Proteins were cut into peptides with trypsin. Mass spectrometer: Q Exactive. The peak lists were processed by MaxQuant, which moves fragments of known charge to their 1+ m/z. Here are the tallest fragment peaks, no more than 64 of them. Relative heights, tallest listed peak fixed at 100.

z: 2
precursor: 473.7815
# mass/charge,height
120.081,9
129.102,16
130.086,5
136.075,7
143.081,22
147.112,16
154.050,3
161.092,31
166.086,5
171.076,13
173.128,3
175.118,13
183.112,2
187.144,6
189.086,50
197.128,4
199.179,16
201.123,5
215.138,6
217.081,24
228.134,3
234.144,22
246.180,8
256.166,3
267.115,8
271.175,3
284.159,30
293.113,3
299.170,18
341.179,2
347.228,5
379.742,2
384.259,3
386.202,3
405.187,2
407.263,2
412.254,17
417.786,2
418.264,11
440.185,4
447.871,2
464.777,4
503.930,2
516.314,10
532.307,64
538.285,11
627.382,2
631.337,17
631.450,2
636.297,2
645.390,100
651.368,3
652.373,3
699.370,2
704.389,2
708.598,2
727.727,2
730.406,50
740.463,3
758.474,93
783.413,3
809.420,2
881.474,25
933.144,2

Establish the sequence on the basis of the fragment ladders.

Precursor neutral mass is 945.548 Da (m/z 473.7815, charge state 2+).

y ladder, starting at 19.018 for water plus a proton, read from the C-terminus:
y1 147.112: +128.094 = K
y2 234.144: +87.032 = S
y3 347.228: +113.084 = L/I
y4 418.264: +71.036 = A
y5 532.307: +114.043 = N
y6 645.390: +113.083 = L/I
y7 758.474: +113.084 = L/I
Subtract the last y ion from the whole peptide (MH+): 188.08 = perhaps G + M, or S + T (order unknown)

Result: (188.08 Da)LLNALSK, incomplete where a mass is shown. Each L may be isoleucine.

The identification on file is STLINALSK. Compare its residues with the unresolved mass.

188.08: ST, 188.080 by calculation
Its calculated mass is 945.549 Da, and the precursor gives 945.548.

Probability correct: 0.99
Fragment ions:
645.390 y6
758.474 y7
532.307 y5
189.086 b2
161.092 a2
284.159 b3-H2O
234.144 y2
299.170 internal INA
412.254 internal LINA
147.112 y1
129.102 y1-H2O
171.076 b2-H2O
418.264 y4
215.138 internal TL
187.144 internal TL-CO
130.086 y1-NH3
347.228 y3
201.123 y4-NH3^2
197.128 internal TL-H2O
464.777 p-H2O^2
740.463 y7-H2O
386.202 internal NALS
228.134 internal IN
379.742 y7^2
627.382 y6-H2O